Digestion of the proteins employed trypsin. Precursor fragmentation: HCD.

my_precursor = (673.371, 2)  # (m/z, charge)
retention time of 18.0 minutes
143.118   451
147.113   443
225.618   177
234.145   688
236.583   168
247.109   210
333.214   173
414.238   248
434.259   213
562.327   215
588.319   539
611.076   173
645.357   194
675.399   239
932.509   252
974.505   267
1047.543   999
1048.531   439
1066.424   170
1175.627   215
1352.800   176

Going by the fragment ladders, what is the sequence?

Given a precursor m/z of 673.371 and a charge of 2+, the neutral mass equals 1344.727 Da.

Beginning at water plus a proton (19.018), read the y ions from the C-terminus:
y1 147.113: +128.095 = K
y2 234.145: +87.032 = S
y3 333.214: +99.069 = V
y4 434.259: +101.045 = T
y5 562.327: +128.068 = Q
y6 675.399: +113.072 = L/I
y8 932.509: +257.110 = tentatively A + W, or E + Q, order unknown
y9 1047.543: +115.034 = D
y10 1175.627: +128.084 = K
Subtracting the last y ion from MH+: 170.11 = tentatively A + V, or G + L/I, order unknown

Sequence with mass gaps: <170.11>KD<257.110>LQTVSK. Mass does not tell L from I, so L stands for either.

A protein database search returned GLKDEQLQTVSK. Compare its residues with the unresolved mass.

- GL: calculated 170.106, observed 170.11
- EQ: calculated 257.101, observed 257.110
Its calculated mass is 1344.725 Da, and the precursor gives 1344.727.

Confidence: 0.99
Peak annotations:
| m/z | ion |
|---|---|
| 147.11 | y1 |
| 234.15 | y2 |
| 333.21 | y3 |
| 434.26 | y4 |
| 562.33 | y5 |
| 675.40 | y6 |
| 932.51 | y8 |
| 1047.54 | y9 |
| 1175.63 | y10 |
| 588.32 | y10++ |
| 414.24 | b4 |
| 143.12 | a2 |